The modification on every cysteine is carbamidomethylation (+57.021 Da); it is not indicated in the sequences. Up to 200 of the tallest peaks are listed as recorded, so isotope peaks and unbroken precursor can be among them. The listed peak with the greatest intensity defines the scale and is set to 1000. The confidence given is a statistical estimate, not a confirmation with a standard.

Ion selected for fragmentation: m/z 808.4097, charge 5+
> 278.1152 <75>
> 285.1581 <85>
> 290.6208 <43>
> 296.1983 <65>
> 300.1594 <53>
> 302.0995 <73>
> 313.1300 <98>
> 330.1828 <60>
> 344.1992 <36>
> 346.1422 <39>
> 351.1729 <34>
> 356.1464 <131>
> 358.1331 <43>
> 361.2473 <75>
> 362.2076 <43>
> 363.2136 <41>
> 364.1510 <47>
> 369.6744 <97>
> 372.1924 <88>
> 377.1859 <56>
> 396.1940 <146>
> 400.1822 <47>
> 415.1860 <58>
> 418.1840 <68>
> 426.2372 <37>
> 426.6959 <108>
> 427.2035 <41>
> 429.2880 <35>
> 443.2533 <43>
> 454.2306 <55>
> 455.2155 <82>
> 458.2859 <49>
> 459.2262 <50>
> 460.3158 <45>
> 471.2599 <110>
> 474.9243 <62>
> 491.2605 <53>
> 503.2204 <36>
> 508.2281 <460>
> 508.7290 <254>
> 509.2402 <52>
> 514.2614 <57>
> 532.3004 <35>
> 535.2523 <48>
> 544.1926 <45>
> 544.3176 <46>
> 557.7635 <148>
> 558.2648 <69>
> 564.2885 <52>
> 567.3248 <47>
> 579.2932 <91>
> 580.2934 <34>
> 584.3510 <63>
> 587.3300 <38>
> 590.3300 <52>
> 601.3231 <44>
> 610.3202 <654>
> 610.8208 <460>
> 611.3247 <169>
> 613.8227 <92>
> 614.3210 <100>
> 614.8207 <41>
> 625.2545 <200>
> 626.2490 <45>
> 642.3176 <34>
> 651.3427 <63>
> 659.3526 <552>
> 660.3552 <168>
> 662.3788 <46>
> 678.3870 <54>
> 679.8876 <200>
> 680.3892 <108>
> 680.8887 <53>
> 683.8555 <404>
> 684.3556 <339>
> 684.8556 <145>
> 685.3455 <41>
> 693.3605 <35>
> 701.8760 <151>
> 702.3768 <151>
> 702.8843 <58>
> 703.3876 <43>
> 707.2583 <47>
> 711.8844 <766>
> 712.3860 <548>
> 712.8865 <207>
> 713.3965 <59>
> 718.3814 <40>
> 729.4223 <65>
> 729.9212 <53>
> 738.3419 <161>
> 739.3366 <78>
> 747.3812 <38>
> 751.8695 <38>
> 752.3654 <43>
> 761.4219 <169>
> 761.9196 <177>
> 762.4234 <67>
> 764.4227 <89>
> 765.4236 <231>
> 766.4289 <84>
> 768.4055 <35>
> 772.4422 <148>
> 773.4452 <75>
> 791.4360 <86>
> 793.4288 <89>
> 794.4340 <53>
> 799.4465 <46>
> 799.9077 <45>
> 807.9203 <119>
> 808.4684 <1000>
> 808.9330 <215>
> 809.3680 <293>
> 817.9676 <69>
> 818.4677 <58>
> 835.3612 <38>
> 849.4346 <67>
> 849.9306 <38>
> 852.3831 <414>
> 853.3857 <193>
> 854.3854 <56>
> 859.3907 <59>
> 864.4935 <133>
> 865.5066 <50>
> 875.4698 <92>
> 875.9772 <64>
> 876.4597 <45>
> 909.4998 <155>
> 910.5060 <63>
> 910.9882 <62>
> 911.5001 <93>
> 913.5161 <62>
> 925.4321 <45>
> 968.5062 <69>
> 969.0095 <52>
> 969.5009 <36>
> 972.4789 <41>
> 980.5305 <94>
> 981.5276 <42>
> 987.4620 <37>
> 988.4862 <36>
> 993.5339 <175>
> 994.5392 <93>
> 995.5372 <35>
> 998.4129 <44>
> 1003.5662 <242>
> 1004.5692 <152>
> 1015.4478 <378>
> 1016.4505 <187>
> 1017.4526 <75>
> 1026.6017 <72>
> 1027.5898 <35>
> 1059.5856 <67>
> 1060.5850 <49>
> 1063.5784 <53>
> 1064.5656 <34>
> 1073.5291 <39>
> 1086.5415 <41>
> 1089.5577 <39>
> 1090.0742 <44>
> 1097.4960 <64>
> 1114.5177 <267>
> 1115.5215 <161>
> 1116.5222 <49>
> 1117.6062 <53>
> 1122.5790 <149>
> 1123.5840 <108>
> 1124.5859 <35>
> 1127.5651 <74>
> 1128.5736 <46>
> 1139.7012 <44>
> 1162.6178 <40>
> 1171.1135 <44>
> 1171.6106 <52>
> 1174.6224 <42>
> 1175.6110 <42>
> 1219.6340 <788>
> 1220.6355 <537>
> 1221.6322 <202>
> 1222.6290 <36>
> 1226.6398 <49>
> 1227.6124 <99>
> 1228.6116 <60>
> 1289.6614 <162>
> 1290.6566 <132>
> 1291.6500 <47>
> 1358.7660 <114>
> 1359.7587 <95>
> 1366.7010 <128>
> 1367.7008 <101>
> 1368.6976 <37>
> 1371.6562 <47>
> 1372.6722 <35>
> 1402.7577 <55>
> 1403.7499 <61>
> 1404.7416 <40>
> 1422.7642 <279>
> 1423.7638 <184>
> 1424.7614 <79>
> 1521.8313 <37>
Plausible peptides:
1. HVCNNLNYVISGINVYNQDADIVPVVM[Oxidation]AHLPAGTSAR	almost certain
PTMs: oxidation on M27
Formula: C175H277N51O55S2
Theoretical neutral mass: 4036.9888 Da
Precursor mass error: +5.8 ppm
Intensity explained: 45%
Protein's organism: Bombyx mori
Residues the ladder does not order: H1-N5, S11-G12, I13-V15, N17-Q18, P24-V25, P31-A32, G33-R37
Ions assigned: 491.26: y(5), 659.35: y(7) +PA, 330.18: y(7)++, 772.44: y(8) +L, 909.50: y(9) +H, 980.53: y(10) +A, 1127.57: y(11) +M[Oxidation], 564.29: y(11)++, 1226.64: y(12) +V, 613.82: y(12)++, 1422.76: y(14) +PV, 711.88: y(14)++, 474.92: y(14)+++, 1521.83: y(15) +V, 761.42: y(15)++, 817.97: y(16)++ +I, 875.47: y(17)++ +D, 910.99: y(18)++ +A, 968.51: y(19)++ +D, 1089.56: y(21)++ +NQ, 625.25: b(5), 313.13: b(5)++, 738.34: b(6) +L, 369.67: b(6)++, 852.38: b(7) +N, 426.70: b(7)++, 1015.45: b(8) +Y, 508.23: b(8)++, 1114.52: b(9) +V, 557.76: b(9)++, 1227.61: b(10) +I, 1371.66: b(12) +SG, 849.43: b(15)++ +INV, 642.32: y(7)-NH3, 1063.58: y(11)-CH4SO, 1358.77: y(14)-CH4SO, 679.89: y(14)-CH4SO++, 729.42: y(15)-CH4SO++, 835.36: b(7)-NH3, 418.18: b(7)-NH3++, 998.41: b(8)-NH3, 1097.50: b(9)-NH3, 278.12: NY internal, 285.16: GIN internal, 296.20: VPV internal, 300.16: ADI internal, 302.10: DAD internal, 372.19: SGIN internal, 377.19: NYV internal, 415.19: DADI internal, 508.73: b(8)++ iso1, 558.26: b(9)++ iso1, 614.32: y(12)++ iso1, 614.82: y(12)++ iso2, 660.36: y(7) iso1, 680.39: y(14)-CH4SO++ iso1, 680.89: y(14)-CH4SO++ iso2, 712.39: y(14)++ iso1, 712.89: y(14)++ iso2, 729.92: y(15)-CH4SO++ iso1, 761.92: y(15)++ iso1, 762.42: y(15)++ iso2, 773.45: y(8) iso1, 818.47: y(16)++ iso1, 849.93: b(15)++ iso1, 853.39: b(7) iso1, 854.39: b(7) iso2, 875.98: y(17)++ iso1, 910.51: y(9) iso1, 969.01: y(19)++ iso1, 981.53: y(10) iso1, 1016.45: b(8) iso1, 1017.45: b(8) iso2, 1115.52: b(9) iso1, 1116.52: b(9) iso2, 1128.57: y(11) iso1, 1228.61: b(10) iso1, 1359.76: y(14)-CH4SO iso1, 1423.76: y(14) iso1, 1424.76: y(14) iso2
Probably co-isolated: TFFPEEVSSMVLTK, 2+, precursor 807.91. Ions: 361.25: y(3), 396.19: b(3), 460.32: y(4), 678.39: y(6), 765.42: y(7), 864.49: y(8), 993.53: y(9), 1122.58: y(10), 1219.63: y(11), 1366.70: y(12)

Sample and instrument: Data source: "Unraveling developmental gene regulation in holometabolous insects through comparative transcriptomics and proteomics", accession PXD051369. Organism of origin: Bombyx mori. The sample: material: whole animal; time: egg, freshly laid (white); stage: egg. The proteins underwent trypsin digestion. Instrument = Orbitrap Exploris 480; fragmentation = HCD.